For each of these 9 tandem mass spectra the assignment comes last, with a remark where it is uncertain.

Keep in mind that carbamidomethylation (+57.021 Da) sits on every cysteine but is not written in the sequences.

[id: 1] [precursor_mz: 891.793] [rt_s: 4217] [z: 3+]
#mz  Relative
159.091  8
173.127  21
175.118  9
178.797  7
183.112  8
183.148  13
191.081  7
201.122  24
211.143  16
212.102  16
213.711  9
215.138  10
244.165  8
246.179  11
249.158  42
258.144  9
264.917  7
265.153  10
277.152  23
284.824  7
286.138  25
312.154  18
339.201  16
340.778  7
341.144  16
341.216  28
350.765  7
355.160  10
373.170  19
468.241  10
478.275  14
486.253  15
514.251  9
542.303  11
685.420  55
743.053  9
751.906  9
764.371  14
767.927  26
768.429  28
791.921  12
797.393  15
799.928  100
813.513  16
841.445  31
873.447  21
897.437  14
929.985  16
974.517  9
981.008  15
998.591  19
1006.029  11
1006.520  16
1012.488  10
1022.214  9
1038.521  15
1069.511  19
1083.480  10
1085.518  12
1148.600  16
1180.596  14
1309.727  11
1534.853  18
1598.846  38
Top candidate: LSLGDLDTLM[+15.9949]PQDM[+15.9949]INAKPISAAVK, probability 40% / another sequence or form, probability 60%
Fragment annotation: 246.179 (y2), 685.420 (y7), 813.513 (y8), 998.591 (y10), 1598.846 (y15), 799.928 (y15²⁺), 873.447 (y16²⁺), 929.985 (y17²⁺), 1180.596 (y22²⁺), 201.122 (b2), 486.253 (b5), 1534.853 (y15-CH4SO), 767.927 (y15-CH4SO²⁺), 841.445 (y16-CH4SO²⁺), 183.112 (b2-H2O), 468.241 (b5-H2O), 797.393 (b8-H2O), 173.127 (a2), 258.144 (int SLG), 286.138 (int LGD), 341.144 (int PQD), 373.170 (int SLGD), 768.429 (y15-CH4SO²⁺ iso1)

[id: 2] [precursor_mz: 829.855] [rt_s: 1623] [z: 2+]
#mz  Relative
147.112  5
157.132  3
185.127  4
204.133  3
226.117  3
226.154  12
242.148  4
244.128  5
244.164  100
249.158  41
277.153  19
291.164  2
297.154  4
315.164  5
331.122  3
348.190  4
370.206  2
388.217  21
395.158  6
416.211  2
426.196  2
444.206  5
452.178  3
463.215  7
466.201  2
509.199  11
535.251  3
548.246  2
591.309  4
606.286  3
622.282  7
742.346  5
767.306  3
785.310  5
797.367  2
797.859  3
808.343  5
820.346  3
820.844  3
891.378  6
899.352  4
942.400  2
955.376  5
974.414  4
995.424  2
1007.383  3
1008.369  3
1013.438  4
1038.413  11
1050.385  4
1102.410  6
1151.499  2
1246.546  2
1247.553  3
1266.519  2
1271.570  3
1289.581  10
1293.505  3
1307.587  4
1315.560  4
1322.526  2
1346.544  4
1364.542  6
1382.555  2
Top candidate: IAGSDIM[+31.9898]MSDAM[+15.9949]PSGK, probability 50% / IAGSDIMM[+31.9898]SDAM[+15.9949]PSGK, probability 35%
These differ only in where the modification sits.
Fragment annotation (best match): 147.112 (y1), 204.133 (y2), 291.164 (y3), 388.217 (y4), 535.251 (y5), 606.286 (y6), 808.343 (y8), 1102.410 (y10), 185.127 (b2), 242.148 (b3), 444.206 (b5), 370.206 (y4-H2O), 1038.413 (y10-CH4SO), 1151.499 (y11-CH4SO), 1266.519 (y12-CH4SO), 426.196 (b5-H2O), 157.132 (a2), 416.211 (a5), 820.844 (prec-H2O²⁺)

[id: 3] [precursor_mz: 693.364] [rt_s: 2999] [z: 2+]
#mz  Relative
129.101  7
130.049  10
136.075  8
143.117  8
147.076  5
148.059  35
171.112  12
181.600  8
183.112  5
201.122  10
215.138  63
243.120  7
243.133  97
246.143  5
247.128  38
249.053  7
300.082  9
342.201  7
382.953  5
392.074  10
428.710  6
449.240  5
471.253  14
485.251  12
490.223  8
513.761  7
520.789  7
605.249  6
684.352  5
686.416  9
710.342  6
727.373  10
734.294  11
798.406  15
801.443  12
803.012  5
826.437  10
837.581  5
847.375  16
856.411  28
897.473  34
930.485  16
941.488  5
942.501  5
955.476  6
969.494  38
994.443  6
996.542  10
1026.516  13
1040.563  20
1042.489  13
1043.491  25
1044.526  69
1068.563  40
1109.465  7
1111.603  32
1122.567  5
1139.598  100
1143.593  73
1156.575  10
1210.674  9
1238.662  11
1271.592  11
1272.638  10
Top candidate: LEVNEDRIVAVQ[+0.9840], probability 99%
Order not shown by the fragments: none
Fragment annotation: 148.059 (y1), 247.128 (y2), 686.416 (y6), 801.443 (y7), 930.485 (y8), 1044.526 (y9), 1143.593 (y10), 1272.638 (y11), 243.133 (b2), 342.201 (b3), 856.411 (b7), 428.710 (b7²⁺), 969.494 (b8), 485.251 (b8²⁺), 1068.563 (b9), 1139.598 (b10), 1238.662 (b11), 130.049 (y1-H2O), 1026.516 (y9-H2O), 513.761 (y9-H2O²⁺), 1122.567 (b10-NH3), 215.138 (a2), 1040.563 (a9), 1111.603 (a10), 1210.674 (a11), 684.352 (prec-H2O²⁺), 143.117 (int VA-CO), 171.112 (int VA)

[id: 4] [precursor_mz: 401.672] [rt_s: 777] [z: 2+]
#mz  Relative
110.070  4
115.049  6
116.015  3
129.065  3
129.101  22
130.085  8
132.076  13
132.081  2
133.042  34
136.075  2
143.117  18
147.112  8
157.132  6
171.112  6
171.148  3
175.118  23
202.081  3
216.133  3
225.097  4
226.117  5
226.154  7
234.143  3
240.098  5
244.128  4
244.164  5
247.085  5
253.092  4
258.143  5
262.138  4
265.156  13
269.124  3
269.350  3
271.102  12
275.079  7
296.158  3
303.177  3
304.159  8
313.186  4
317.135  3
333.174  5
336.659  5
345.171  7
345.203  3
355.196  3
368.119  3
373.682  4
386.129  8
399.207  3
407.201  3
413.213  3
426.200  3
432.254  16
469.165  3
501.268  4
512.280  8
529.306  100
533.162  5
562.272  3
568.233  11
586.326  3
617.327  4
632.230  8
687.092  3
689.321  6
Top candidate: AVVM[+15.9949]DHD, probability 75% / another sequence or form, probability 25%
Fragment annotation: 271.102 (y2), 386.129 (y3), 533.162 (y4), 632.230 (y5), 171.112 (b2), 253.092 (y2-H2O), 368.119 (y3-H2O), 469.165 (y4-CH4SO), 568.233 (y5-CH4SO), 399.207 (b4-H2O), 143.117 (a2), 110.070 (imm. H)

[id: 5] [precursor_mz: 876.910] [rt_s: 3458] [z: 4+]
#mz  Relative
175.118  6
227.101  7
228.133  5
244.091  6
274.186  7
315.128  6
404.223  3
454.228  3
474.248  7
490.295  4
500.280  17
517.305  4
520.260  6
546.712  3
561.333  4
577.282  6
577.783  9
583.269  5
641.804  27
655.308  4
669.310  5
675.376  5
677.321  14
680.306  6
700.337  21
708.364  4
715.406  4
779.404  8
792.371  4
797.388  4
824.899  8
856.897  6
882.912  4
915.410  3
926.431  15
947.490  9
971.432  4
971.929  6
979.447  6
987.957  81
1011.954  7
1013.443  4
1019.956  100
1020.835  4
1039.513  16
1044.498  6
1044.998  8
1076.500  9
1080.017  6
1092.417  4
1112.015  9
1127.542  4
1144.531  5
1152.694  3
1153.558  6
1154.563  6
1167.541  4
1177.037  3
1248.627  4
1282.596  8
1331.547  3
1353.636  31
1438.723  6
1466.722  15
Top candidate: LDRWEPELNEAIPNDERDTTM[+31.9898]PAAM[+15.9949]ATTLR, probability 85% / another sequence or form, probability 15%
Order not shown by the fragments: L1-E5, N14-D15, R17-M21, P22-A23, T27-L29
Fragment annotation: 175.118 (y1), 490.295 (y4), 561.333 (y5), 708.364 (y6), 779.404 (y7), 947.490 (y9), 474.248 (y9²⁺), 792.371 (y14²⁺), 856.897 (y15²⁺), 971.432 (y17²⁺), 1019.956 (y18²⁺), 680.306 (y18³⁺), 1076.500 (y19²⁺), 1112.015 (y20²⁺), 700.337 (b5), 797.388 (b6), 926.431 (b7), 1039.513 (b8), 520.260 (b8²⁺), 1153.558 (b9), 577.282 (b9²⁺), 1282.596 (b10), 641.804 (b10²⁺), 1353.636 (b11), 677.321 (b11²⁺), 1466.722 (b12), 715.406 (y7-CH4SO), 824.899 (y15-CH4SO²⁺), 987.957 (y18-CH4SO²⁺), 1044.498 (y19-CH4SO²⁺), 1080.017 (y20-CH4SO²⁺), 1167.541 (y21-H2O²⁺), 1438.723 (a12), 227.101 (int EP), 228.133 (int LN), 244.091 (int NE), 315.128 (int NEA), 454.228 (int PELN), 583.269 (int PELNE), 577.783 (b9²⁺ iso1), 971.929 (y17²⁺ iso1), 1044.998 (y19-CH4SO²⁺ iso1), 1154.563 (b9 iso1)

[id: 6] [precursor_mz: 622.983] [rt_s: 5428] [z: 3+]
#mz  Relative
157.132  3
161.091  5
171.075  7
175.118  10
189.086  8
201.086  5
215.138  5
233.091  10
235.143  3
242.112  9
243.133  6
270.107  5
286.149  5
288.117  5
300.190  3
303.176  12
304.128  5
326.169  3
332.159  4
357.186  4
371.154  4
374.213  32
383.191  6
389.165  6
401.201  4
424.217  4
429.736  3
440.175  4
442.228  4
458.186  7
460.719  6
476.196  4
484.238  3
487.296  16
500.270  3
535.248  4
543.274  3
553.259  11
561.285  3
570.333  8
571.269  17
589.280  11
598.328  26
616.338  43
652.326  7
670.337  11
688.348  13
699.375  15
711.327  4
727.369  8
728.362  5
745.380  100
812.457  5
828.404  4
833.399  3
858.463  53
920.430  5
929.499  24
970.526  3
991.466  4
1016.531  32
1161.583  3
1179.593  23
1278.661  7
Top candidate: STAESIVYSALET[+27.9949]LAQR, probability 90%
Order not shown by the fragments: S1-T2, A3-E4
Fragment annotation: 175.118 (y1), 303.176 (y2), 374.213 (y3), 487.296 (y4), 616.338 (y5), 745.380 (y6), 858.463 (y7), 429.736 (y7²⁺), 929.499 (y8), 1016.531 (y9), 1179.593 (y10), 1278.661 (y11), 189.086 (b2), 389.165 (b4), 476.196 (b5), 589.280 (b6), 688.348 (b7), 286.149 (y2-NH3), 357.186 (y3-NH3), 598.328 (y5-H2O), 727.369 (y6-H2O), 1161.583 (y10-H2O), 171.075 (b2-H2O), 242.112 (b3-H2O), 371.154 (b4-H2O), 458.186 (b5-H2O), 571.269 (b6-H2O), 670.337 (b7-H2O), 833.399 (b8-H2O), 920.430 (b9-H2O), 991.466 (b10-H2O), 161.091 (a2), 561.285 (a6), 201.086 (int AE), 215.138 (int LE-CO), 243.133 (int LE), 270.107 (int AES-H2O), 288.117 (int AES), 300.190 (int SIV), 401.201 (int AESI), 442.228 (int T[+27.9949]LAQ)

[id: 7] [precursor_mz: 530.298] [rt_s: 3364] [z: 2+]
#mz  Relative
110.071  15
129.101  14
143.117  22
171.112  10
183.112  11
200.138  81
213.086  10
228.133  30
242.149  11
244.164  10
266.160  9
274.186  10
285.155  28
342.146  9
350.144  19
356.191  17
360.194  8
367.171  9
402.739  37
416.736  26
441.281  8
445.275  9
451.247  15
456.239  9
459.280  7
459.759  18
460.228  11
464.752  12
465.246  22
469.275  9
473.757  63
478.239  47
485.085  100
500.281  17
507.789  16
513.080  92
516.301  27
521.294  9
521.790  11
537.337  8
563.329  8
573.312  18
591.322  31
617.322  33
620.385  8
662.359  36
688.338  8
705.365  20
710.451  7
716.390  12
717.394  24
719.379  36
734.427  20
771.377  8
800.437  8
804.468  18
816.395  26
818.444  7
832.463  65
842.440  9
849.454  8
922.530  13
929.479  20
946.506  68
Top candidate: unknown

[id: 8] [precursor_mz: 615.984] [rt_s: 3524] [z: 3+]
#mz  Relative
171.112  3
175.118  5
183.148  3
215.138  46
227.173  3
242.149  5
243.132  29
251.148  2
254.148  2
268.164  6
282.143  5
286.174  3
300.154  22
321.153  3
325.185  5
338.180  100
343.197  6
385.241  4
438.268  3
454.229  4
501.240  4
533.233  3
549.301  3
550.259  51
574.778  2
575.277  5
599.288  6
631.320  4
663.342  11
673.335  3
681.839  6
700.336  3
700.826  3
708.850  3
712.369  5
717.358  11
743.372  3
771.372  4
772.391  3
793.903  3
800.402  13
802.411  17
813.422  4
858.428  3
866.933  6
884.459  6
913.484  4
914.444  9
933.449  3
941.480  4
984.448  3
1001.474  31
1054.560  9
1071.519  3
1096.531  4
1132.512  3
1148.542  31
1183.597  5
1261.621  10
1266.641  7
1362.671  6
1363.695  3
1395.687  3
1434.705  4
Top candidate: IEGLATLFSNHIPDYR, probability 99%
Peptide ends: one end was not made by the enzyme
Order not shown by the fragments: P13-D14
Fragment annotation: 175.118 (y1), 338.180 (y2), 550.259 (y4), 663.342 (y5), 800.402 (y6), 914.444 (y7), 1001.474 (y8), 501.240 (y8²⁺), 1148.542 (y9), 574.778 (y9²⁺), 1261.621 (y10), 631.320 (y10²⁺), 1362.671 (y11), 681.839 (y11²⁺), 717.358 (y12²⁺), 802.411 (y14²⁺), 866.933 (y15²⁺), 243.132 (b2), 300.154 (b3), 1183.597 (b11), 321.153 (y2-NH3), 533.233 (y4-NH3), 984.448 (y8-NH3), 708.850 (y12-NH3²⁺), 793.903 (y14-NH3²⁺), 282.143 (b3-H2O), 215.138 (a2), 171.112 (int GL), 242.149 (int GLA), 251.148 (int HI), 268.164 (int LAT-H2O), 286.174 (int LAT), 343.197 (int GLAT)

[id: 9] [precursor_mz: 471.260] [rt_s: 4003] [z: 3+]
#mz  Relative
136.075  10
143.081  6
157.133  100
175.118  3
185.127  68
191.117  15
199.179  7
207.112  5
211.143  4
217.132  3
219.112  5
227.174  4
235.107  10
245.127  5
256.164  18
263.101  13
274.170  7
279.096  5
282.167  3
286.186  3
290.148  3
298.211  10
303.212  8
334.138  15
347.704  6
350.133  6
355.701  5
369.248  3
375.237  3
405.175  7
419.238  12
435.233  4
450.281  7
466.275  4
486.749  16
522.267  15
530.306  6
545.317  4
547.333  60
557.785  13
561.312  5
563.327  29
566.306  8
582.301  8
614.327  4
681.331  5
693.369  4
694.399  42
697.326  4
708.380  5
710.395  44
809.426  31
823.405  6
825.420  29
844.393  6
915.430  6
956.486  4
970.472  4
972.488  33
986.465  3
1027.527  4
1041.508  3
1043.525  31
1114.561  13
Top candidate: ALLAAFDFP[+15.9949]FRK, probability 65% / another sequence or form, probability 35%
Fragment annotation: 303.212 (y2), 450.281 (y3), 563.327 (y4), 282.167 (y4²⁺), 710.395 (y5), 355.701 (y5²⁺), 825.420 (y6), 972.488 (y7), 486.749 (y7²⁺), 1043.525 (y8), 522.267 (y8²⁺), 1114.561 (y9), 557.785 (y9²⁺), 614.327 (y10²⁺), 185.127 (b2), 298.211 (b3), 369.248 (b4), 286.186 (y2-NH3), 217.132 (y3-NH3²⁺), 545.317 (y4-H2O), 693.369 (y5-NH3), 157.133 (a2), 143.081 (int AA), 191.117 (int AF-CO), 199.179 (int LL-CO), 219.112 (int AF), 227.174 (int LL), 235.107 (int FD-CO), 256.164 (int LAA), 263.101 (int FD), 290.148 (int AAF), 334.138 (int AFD), 405.175 (int AAFD)

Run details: Proteolysis: trypsin. The spectra come from Orbitrap Fusion Lumos, and fragmentation was by HCD.